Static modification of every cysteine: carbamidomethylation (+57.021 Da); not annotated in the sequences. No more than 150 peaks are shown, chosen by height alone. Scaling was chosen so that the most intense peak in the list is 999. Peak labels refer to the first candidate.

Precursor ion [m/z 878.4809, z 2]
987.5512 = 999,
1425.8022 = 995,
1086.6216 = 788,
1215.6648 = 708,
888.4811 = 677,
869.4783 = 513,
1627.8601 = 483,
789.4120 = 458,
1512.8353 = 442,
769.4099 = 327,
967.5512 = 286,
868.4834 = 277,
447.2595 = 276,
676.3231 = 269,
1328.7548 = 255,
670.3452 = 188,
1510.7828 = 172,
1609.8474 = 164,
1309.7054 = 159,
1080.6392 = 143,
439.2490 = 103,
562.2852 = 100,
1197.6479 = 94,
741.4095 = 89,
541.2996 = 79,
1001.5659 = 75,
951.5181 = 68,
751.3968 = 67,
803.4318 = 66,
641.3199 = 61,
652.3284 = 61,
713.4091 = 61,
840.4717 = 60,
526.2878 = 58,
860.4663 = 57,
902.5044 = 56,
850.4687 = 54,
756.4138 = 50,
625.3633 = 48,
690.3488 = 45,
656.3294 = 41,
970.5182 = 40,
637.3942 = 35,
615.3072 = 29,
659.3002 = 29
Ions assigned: 447.2595 y(5), 541.2996 b(5), 562.2852 y(6), 637.3942 internal-PLEVVV, 652.3284 b(6)-18, 659.3002 y(7)-17, 670.3452 b(6), 676.3231 y(7), 713.4091 y(14)(2+), 751.3968 b(7)-18, 769.4099 b(7), 789.4120 y(8), 850.4687 b(8)-18, 868.4834 b(8), 869.4783 prec-18(2+), 888.4811 y(9), 967.5512 b(9), 970.5182 y(10)-17, 987.5512 y(10), 1080.6392 b(10), 1086.6216 y(11), 1197.6479 y(12)-18, 1215.6648 y(12), 1309.7054 b(12), 1328.7548 y(13), 1425.8022 y(14), 1510.7828 b(15), 1512.8353 y(15), 1609.8474 b(16), 1627.8601 y(16)
Candidate sequences:
1. KDSPLEVVVLNDSGGVK | very high
Modified residues: none | Monoisotopic mass: 1754.9414 Da | Error: +3.3 ppm | Intensity explained: 91% | Cleavages seen: 14 of 16 | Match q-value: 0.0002 | Precursor neutral mass: 1754.947 Da

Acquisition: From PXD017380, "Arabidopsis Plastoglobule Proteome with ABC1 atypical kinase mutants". The biological material was derived from Arabidopsis thaliana. Enzyme used for proteolysis: trypsin. Mass spectrometer: Q Exactive.